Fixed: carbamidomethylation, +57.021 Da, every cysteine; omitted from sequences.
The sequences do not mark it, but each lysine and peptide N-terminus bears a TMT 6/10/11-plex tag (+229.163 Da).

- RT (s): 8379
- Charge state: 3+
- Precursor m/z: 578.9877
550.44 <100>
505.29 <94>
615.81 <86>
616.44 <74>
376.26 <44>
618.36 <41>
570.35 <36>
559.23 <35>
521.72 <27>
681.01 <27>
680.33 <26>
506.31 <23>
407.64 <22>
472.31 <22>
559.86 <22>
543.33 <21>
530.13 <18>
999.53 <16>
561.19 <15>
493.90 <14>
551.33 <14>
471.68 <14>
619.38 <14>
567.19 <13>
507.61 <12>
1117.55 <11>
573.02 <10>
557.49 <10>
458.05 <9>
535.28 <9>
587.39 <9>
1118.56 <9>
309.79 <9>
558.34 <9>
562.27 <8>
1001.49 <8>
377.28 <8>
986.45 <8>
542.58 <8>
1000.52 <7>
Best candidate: ELDQDSSLIEK
Reliability: confident
Modified residues: only the fixed ones | Measured neutral mass: 1733.941 Da
Peak labels: 550.44 [b8-H2O^2] | 505.29 [y2] | 615.81 [b9^2] | 376.26 [y1] | 618.36 [y3] | 559.23 [b8^2 or a3] | 506.31 [y2 iso1] | 472.31 [b2] | 493.90 [b7-H2O^2] | 619.38 [y3 iso1] | 1117.55 [b8] | 573.02 [prec-H2O^3] | 587.39 [b3] | 1118.56 [b8 iso1] | 309.79 [y3^2] | 377.28 [y1 iso1] | 986.45 [b7-H2O]

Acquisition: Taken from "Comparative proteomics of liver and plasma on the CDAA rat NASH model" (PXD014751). Organism: Rattus norvegicus. Experimental condition: strain: Han Wistar (RjHan:WI); time: 12 weeks on diet; diet: CDAA and CSAA animals mixed in one TMT plex. Cleavage enzyme: trypsin. Mass spectrometer Orbitrap Fusion Lumos, fragmentation CID. Low-resolution MS/MS; allow 0.5 m/z on fragment masses.